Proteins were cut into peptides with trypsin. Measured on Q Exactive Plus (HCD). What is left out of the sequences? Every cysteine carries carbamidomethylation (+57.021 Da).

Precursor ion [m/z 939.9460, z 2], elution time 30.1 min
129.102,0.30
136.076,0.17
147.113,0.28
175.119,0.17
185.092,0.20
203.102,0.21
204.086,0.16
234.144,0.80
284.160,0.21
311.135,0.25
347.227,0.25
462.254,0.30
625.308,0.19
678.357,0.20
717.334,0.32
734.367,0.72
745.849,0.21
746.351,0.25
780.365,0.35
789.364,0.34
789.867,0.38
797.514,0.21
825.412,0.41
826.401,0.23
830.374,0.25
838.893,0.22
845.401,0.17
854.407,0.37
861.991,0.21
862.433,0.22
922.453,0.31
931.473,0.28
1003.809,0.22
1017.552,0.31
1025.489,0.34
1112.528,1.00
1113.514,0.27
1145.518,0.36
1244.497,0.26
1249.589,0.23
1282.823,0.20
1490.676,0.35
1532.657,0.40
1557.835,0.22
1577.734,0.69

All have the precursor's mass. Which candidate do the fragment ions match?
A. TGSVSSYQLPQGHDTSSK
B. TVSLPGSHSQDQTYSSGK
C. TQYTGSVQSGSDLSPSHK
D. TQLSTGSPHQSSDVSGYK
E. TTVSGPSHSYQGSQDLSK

E
Count of matched b and y ions: 2 for A, 1 for B, 1 for C, 1 for D and 19 for E.

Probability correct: 99%
Matched peaks: [(147.11, "y1"), (234.14, "y2"), (347.23, "y3"), (462.25, "y4"), (734.37, "y7"), (862.43, "y8"), (1025.49, "y9"), (1112.53, "y10"), (1249.59, "y11"), (717.33, "y13^2"), (1490.68, "y14"), (745.85, "y14^2"), (1577.73, "y15"), (789.36, "y15^2"), (838.89, "y16^2"), (203.10, "b2"), (854.41, "b9"), (1145.52, "b11"), (1532.66, "b15"), (129.10, "y1-H2O"), (845.40, "y8-NH3"), (780.37, "y15-H2O^2"), (830.37, "y16-NH3^2"), (185.09, "b2-H2O"), (284.16, "b3-H2O"), (826.40, "a9"), (136.08, "imm Y"), (746.35, "y14^2 isotope"), (789.87, "y15^2 isotope")]